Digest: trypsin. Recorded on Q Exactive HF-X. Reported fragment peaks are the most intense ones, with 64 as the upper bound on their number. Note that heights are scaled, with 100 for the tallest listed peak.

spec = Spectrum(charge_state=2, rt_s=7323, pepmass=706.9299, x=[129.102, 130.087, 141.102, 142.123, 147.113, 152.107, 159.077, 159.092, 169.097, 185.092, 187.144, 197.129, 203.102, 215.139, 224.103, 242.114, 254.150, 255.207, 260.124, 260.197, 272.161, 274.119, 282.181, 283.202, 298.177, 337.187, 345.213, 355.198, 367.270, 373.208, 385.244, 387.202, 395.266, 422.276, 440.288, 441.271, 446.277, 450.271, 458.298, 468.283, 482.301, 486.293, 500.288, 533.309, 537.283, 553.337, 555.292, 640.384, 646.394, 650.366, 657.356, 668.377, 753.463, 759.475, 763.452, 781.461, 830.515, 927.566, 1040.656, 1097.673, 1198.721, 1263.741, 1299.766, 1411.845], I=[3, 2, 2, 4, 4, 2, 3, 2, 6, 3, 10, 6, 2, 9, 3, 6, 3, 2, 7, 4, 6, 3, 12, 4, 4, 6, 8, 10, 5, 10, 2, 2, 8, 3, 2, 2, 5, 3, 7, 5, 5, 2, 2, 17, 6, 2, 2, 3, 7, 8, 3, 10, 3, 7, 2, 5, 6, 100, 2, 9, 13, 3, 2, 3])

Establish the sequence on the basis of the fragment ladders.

Given a precursor m/z of 706.9299 and a charge of 2+, the neutral mass equals 1411.845 Da.

y ions: C-terminus first, starting mass water plus a proton (19.018):
y1 147.113: +128.095 = K
y2 260.197: +113.084 = L/I
y3 446.277: +186.080 = W
y4 533.309: +87.032 = S
y5 646.394: +113.085 = L/I
y6 759.475: +113.081 = L/I
y7 830.515: +71.040 = A
y8 927.566: +97.051 = P
y9 1040.656: +113.090 = L/I
y10 1097.673: +57.017 = G
y11 1198.721: +101.048 = T
y12 1299.766: +101.045 = T
What remains between the final y ion and the whole peptide (MH+)? 113.09 = L/I

b ions read from the N-terminal end; the starting point is a proton (1.007):
b2 215.139: +214.132 = a gap, perhaps L/I + T
b4 373.208: +158.069 = a gap, perhaps A + S, or G + T
b5 486.293: +113.085 = L/I

The match is the peptide LTTGLPALISWIK. Its calculated mass is 1411.844 Da. Note that the steps do not separate L from I.

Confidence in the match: 0.99
Fragment matches: 927.566 y8, 533.309 y4, 1198.721 y11, 282.181 internal LPA, 187.144 a2, 355.198 b4-18, 373.208 b4, 668.377 internal PALISW, 1097.673 y10, 215.139 b2, 395.266 internal LPAL, 345.213 a4, 759.475 y6, 646.394 y5, 458.298 a5, 260.124 internal TTG, 197.129 b2-18, 242.114 internal TTG-18, 169.097 internal PA, 272.161 internal TGL, 830.515 y7, 446.277 y3, 482.301 internal PALIS, 468.283 b5-18, 260.197 y2, 147.113 y1, 298.177 b3-18, 185.092 internal TT-18, 274.119 internal SW, 159.077 internal TG, 254.150 internal TGL-18, 129.102 y1-18, 130.087 y1-17, 1040.656 y9, 486.293 b5, 1299.766 y12, 387.202 internal ISW, 141.102 internal PA-28, 385.244 internal ALIS, 203.102 internal TT, 159.092 imm(W), 500.288 internal LISW